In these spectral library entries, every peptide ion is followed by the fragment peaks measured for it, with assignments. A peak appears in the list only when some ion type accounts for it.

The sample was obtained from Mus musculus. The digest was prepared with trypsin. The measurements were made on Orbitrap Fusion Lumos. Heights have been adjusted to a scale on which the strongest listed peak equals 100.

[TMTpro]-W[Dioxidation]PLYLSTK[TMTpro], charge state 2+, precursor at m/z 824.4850
183.1494 6 internal PL-CO
211.1441 10 internal PL
305.2146 44 whole tag
374.2078 18 internal PLY
451.3204 46 y1
495.2889 22 a1
523.2843 100 b1
552.3696 20 y2
620.3379 8 b2
639.4011 45 y3
705.4266 17 a3
733.4227 33 b3
752.4844 32 y4
868.4896 16 a4
896.4869 41 b4
915.5479 25 y5
1009.5677 26 b5
1096.6057 8 b6
1107.6708 7 y7-H2O
1125.6863 47 y7
Certainty: 90%

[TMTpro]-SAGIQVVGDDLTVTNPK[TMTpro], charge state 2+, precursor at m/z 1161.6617
201.1228 2 internal TV
288.0823 2 internal GDD
305.2137 14 whole tag
364.2503 4 a1
370.2087 2 internal AGIQ
387.1509 3 internal VGDD
392.2459 20 b1
435.2892 3 a2
451.3192 15 y1
463.2833 10 b2
520.3047 21 b3
548.3723 100 y2
605.3942 10 a4
633.3885 24 b4
644.4061 2 y3-H2O
662.4147 20 y3
733.4531 5 a5
761.4470 42 b5
832.5221 4 a6
860.5153 30 b6
931.5895 3 a7
959.5844 21 b7
963.5784 4 y6
1016.6010 4 b8
1076.6608 2 y7
1131.6334 8 b9
1153.1572 2 precursor-NH3^2+
1191.6866 3 y8
1246.6597 10 b10
1359.7433 5 b11
1363.7373 4 y10
1442.7751 3 b12-H2O
1460.7854 4 b12
1541.8594 3 b13-H2O
1559.8639 3 b13
Certainty: 99%

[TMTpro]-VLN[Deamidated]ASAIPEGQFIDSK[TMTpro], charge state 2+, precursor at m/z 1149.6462
305.2139 35 whole tag
376.2878 23 a1
404.2827 55 b1
412.1816 10 internal PEGQ
446.2426 8 internal GQFI
451.3195 100 y1
517.3643 13 b2
538.3511 54 y2
632.3937 49 b3
653.3775 38 y3
703.4353 18 b4
766.4586 20 y4
790.4648 27 b5
833.5075 12 a6
843.4904 33 b6-H2O
861.5002 60 b6
974.5837 64 b7
1098.6096 12 y7
1324.7043 68 y9
1595.8506 9 y12
Certainty: 99%